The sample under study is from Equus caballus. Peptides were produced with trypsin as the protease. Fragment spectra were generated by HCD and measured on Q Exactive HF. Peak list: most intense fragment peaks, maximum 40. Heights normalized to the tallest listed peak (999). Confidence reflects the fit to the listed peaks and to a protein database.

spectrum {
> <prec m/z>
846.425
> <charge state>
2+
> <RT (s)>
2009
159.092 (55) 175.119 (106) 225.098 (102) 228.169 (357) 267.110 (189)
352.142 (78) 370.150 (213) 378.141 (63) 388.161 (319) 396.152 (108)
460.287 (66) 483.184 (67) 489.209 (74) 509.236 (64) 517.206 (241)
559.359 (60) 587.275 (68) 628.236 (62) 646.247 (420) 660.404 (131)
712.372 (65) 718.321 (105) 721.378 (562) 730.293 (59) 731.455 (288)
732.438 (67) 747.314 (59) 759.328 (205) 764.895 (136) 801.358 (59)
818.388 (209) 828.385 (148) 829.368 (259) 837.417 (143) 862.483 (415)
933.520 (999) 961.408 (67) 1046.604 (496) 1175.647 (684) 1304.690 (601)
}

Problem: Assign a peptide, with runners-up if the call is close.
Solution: YSHEEIAMATVTALR
Conf.: secure, 99%
Other contenders: none close

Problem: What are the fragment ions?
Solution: y1 at 175.119; internal-SH at 225.098; internal-HE at 267.110; b3-H2O at 370.150; internal-HEE-H2O at 378.141; b3 at 388.161; internal-HEE at 396.152; y4 at 460.287; internal-SHEE at 483.184; a4 at 489.209; internal-HEEI at 509.236; b4 at 517.206; y5 at 559.359; b5-H2O at 628.236; b5 at 646.247; y6 at 660.404; y13-H2O^2 at 712.372; y13^2 at 721.378; b6 at 759.328; y14^2 at 764.895; precursor-H2O^2 at 837.417; y8 at 862.483; y9 at 933.520; b8 at 961.408; y10 at 1046.604; y11 at 1175.647; y12 at 1304.690

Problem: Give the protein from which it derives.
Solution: Fructose-bisphosphate aldolase (ALDOA, A0A3Q2L254), residues 288 to 302.